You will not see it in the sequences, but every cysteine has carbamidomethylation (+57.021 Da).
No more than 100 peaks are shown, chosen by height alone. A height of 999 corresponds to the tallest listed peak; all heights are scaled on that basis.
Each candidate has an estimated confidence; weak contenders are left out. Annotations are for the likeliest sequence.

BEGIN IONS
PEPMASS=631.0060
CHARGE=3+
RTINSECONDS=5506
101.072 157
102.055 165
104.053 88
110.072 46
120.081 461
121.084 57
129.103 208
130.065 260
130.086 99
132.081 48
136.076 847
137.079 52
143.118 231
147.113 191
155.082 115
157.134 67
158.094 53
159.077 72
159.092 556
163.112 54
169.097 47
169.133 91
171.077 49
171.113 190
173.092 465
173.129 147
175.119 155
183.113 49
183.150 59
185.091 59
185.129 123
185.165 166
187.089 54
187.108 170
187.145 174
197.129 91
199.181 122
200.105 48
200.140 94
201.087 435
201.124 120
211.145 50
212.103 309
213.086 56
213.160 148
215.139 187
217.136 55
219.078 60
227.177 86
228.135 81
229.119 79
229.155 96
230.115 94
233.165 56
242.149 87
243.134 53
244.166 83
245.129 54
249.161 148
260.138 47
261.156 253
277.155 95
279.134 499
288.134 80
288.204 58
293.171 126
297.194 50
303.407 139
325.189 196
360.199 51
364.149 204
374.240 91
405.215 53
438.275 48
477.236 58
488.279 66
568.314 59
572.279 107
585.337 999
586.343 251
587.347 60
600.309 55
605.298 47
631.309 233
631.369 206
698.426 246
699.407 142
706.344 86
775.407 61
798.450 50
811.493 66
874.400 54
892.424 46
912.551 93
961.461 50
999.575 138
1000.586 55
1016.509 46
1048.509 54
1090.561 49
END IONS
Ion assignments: 147.11 y1 +K, 261.16 y2 +N, 374.24 y3 +I, 488.28 y4 +N, 585.34 y5 +P, 293.17 y5++, 698.43 y6 +L, 811.49 y7 +L, 912.55 y8 +T, 999.58 y9 +S, 201.09 b2 +AE, 364.15 b3 +Y, 477.24 b4 +L, 605.30 b5 +Q, 706.34 b6 +T, 892.42 b7 +W, 129.10 y1-H2O, 130.09 y1-NH3, 568.31 y5-NH3, 874.40 b7-H2O, 961.46 b8-H2O, 173.09 a2, 325.19 LPN internal, 405.22 YLQ internal, 438.28 LLPN internal, 101.07 imm. Q, 102.06 imm. E, 136.08 imm. Y, 159.09 imm. W, 137.08 imm. Y 13C, 586.34 y5 13C, 587.35 y5 13C2, 1000.59 y9 13C
Candidates:
#1 AEYLQTWSTLLPNINK: 0.99
Modifications: none | Chemical formula: C87H135N21O26 | Theoretical neutral mass: 1889.9887 Da | Precursor mass error: +3.9 ppm | Share of listed intensity explained: 47% | Bonds covered: 14 of 15 | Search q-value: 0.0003 | Protein: Ectonucleotide pyrophosphatase/phosphodiesterase family member 3 (Enpp3, Q6DYE8) | Protein's organism: Mus musculus | Measured neutral mass: 1889.996 Da | Stretches of unproven order: A1-E2

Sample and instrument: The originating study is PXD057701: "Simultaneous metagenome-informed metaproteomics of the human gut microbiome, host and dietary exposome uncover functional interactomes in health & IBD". Organisms in this study: Homo sapiens and Mus musculus. Cleavage enzyme: trypsin. The method of fragmentation was HCD.